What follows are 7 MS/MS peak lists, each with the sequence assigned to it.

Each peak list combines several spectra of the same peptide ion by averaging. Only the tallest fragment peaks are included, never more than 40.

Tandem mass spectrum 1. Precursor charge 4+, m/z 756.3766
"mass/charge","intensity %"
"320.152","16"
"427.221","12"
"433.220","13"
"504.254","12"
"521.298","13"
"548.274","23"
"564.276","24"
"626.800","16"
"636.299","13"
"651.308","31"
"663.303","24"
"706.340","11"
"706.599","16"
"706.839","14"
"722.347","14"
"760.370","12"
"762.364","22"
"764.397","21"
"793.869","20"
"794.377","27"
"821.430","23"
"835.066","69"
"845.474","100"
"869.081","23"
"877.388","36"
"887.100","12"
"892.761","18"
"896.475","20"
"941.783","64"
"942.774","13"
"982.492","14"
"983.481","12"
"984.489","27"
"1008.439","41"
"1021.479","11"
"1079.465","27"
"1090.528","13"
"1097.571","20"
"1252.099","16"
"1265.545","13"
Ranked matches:
- TVFATPEVHIGFHPDAAASFYLSHLTGH (0.90)
Calculated mass: 3021.4773 Da
What each peak is: y4 at 427.221, y5 at 564.276, y6 at 651.308, y7 at 764.397, y15++ at 793.869, y23++ at 1252.099, y23+++ at 835.066, y26++++ at 706.340, b9 at 982.492, b10++ at 548.274, internal FAT at 320.152, y26++++ iso1 at 706.599, y26++++ iso2 at 706.839, y15++ iso1 at 794.377, b9 iso1 at 983.481

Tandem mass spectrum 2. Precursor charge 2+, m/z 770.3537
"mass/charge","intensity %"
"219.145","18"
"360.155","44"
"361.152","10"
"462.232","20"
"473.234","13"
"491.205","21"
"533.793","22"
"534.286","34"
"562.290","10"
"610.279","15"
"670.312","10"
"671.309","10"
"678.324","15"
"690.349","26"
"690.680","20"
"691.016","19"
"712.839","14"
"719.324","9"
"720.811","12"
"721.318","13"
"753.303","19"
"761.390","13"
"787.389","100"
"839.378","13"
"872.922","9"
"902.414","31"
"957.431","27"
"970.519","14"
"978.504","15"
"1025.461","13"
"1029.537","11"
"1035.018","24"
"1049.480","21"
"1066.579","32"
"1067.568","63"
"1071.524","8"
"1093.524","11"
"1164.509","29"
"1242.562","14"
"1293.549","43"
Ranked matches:
- VFEDFDPEVEWK (0.99)
Calculated mass: 1538.6929 Da
What each peak is: y3 at 462.232, y6 at 787.389, y7 at 902.414, y8 at 1049.480, y9 at 1164.509, y10 at 1293.549, y11++ at 720.811, b4 at 491.205, b6 at 753.303, a2 at 219.145, internal FDP at 360.155, internal FDP iso1 at 361.152, y11++ iso1 at 721.318

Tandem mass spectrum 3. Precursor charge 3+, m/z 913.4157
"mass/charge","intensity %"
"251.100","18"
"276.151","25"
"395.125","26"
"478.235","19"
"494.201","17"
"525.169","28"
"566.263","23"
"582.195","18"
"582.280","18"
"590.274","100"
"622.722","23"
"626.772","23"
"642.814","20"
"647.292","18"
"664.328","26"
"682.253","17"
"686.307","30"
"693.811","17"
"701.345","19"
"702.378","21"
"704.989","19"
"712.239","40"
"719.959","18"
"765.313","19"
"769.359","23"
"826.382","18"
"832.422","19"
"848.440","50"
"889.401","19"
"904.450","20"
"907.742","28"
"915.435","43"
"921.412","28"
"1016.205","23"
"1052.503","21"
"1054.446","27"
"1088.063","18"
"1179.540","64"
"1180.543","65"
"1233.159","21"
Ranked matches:
- YSNLSVAIC(cam)YAEGMPTNESDFLEK (0.90)
Calculated mass: 2737.2251 Da
What each peak is: y2 at 276.151, y10 at 1179.540, y10++ at 590.274, b2 at 251.100, b4 at 478.235, b6 at 664.328, b8 at 848.440, b6-NH3 at 647.292, parent-NH3+++ at 907.742, y10 iso1 at 1180.543

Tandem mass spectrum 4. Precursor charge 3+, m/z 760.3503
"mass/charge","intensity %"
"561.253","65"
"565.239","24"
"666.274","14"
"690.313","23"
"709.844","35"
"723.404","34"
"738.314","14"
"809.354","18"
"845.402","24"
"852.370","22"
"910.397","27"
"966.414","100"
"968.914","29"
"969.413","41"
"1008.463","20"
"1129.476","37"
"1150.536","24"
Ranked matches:
- VATAPGAGYGYAAYGGYQGAEER (0.90)
Calculated mass: 2278.0291 Da
What each peak is: y5 at 561.253, y7 at 852.370, y9 at 966.414, y10 at 1129.476, y10++ at 565.239, y19++ at 968.914, b10 at 845.402, b11 at 1008.463, b13 at 1150.536, y19++ iso1 at 969.413

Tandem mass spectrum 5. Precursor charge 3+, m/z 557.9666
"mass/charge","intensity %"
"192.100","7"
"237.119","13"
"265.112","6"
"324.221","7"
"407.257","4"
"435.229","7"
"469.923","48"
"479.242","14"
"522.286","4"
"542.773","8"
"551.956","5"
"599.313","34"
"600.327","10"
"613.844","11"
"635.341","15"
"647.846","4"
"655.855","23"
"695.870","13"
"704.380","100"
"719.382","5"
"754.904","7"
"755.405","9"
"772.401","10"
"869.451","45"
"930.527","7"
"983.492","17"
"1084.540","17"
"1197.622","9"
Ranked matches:
- YTPLLTNPHRPSLY (0.99)
Calculated mass: 1670.8780 Da
What each peak is: y4 at 479.242, y5 at 635.341, y6 at 772.401, y7 at 869.451, y7++ at 435.229, y8 at 983.492, y9 at 1084.540, y9++ at 542.773, y10 at 1197.622, y10++ at 599.313, y11++ at 655.855, y12++ at 704.380, y12+++ at 469.923, y13++ at 754.904, b2 at 265.112, y12-NH3++ at 695.870, a2 at 237.119, parent-H2O+++ at 551.956, internal PLL at 324.221, y13++ iso1 at 755.405

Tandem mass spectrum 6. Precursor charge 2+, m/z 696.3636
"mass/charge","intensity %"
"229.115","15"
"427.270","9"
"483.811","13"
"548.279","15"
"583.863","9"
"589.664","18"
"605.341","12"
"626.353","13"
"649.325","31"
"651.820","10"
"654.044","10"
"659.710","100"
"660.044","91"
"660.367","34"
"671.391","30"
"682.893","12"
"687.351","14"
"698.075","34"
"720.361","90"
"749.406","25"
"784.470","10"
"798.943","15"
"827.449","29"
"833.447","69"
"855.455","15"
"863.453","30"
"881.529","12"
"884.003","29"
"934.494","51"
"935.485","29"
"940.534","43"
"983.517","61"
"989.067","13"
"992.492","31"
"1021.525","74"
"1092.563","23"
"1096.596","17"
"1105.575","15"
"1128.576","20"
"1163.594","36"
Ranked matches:
- VEAASTIATMLER (0.99)
Calculated mass: 1390.7126 Da
What each peak is: y4 at 548.279, y5 at 649.325, y6 at 720.361, y7 at 833.447, y8 at 934.494, y9 at 1021.525, y10 at 1092.563, y11 at 1163.594, b2 at 229.115, parent-H2O++ at 687.351, y8 iso1 at 935.485

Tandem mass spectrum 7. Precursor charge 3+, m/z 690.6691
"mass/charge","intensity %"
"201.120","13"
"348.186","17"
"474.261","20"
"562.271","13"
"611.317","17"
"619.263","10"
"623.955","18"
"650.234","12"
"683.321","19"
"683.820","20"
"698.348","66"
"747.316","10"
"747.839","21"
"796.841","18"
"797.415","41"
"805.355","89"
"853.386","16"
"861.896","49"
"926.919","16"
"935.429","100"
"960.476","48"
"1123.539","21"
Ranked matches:
- TVFLDENQYYVSHLEGR (0.99)
Calculated mass: 2068.9854 Da
What each peak is: y4 at 474.261, y5 at 611.317, y6 at 698.348, y7 at 797.415, y8 at 960.476, y9 at 1123.539, y9++ at 562.271, y11++ at 683.321, y12++ at 747.839, y13++ at 805.355, y14++ at 861.896, y15++ at 935.429, y15+++ at 623.955, b2 at 201.120, b3 at 348.186, y13-NH3++ at 796.841, y14-NH3++ at 853.386, y15-NH3++ at 926.919, y11++ iso1 at 683.820

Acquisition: organism=Zea mays. Peptides were fragmented with CID.